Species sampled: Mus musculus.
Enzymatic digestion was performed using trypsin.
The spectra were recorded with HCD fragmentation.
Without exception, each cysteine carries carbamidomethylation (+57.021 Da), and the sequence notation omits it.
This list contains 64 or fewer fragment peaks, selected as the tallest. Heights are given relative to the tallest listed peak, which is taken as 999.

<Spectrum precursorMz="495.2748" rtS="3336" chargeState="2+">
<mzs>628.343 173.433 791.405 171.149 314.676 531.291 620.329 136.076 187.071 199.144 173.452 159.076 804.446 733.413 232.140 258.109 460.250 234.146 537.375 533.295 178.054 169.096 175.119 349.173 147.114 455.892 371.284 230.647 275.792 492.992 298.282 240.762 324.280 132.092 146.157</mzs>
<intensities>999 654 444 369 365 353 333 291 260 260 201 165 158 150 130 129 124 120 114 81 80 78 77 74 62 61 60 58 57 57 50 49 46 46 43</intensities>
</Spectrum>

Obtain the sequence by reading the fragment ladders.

For the precursor at m/z 495.2748 in charge state 2+, the neutral mass is 988.535 Da.

From a start of water plus a proton (19.018), the y ions read from the C-terminal end:
y1 175.119: +156.101 = R
y2 232.140: +57.021 = G
y4 460.250: +228.110 = a gap, perhaps D + L/I, or E + V, or M + P
y5 531.291: +71.041 = A
y6 628.343: +97.052 = P
y7 791.405: +163.062 = Y
What remains between the final y ion and the whole peptide (MH+)? 198.14 = tentatively V + V

The steps fix <198.14>YPA<228.110>GR, where a mass stands for residues that they leave open.

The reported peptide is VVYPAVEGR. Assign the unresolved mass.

198.14: VV, 198.137 by calculation
228.110: VE, 228.111 by calculation
Total: 988.534 Da calculated, 988.535 Da from the precursor.

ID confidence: 99%
Matched peaks:
y1 +R	175.119
y2 +G	232.140
y4 +VE	460.250
y5 +A	531.291
y6 +P	628.343
y6 2+	314.676
y7 +Y	791.405
b2 +VV	199.144
a2	171.149
int. EG-CO	159.076
int. PA	169.096
int. EG	187.071
Y immonium	136.076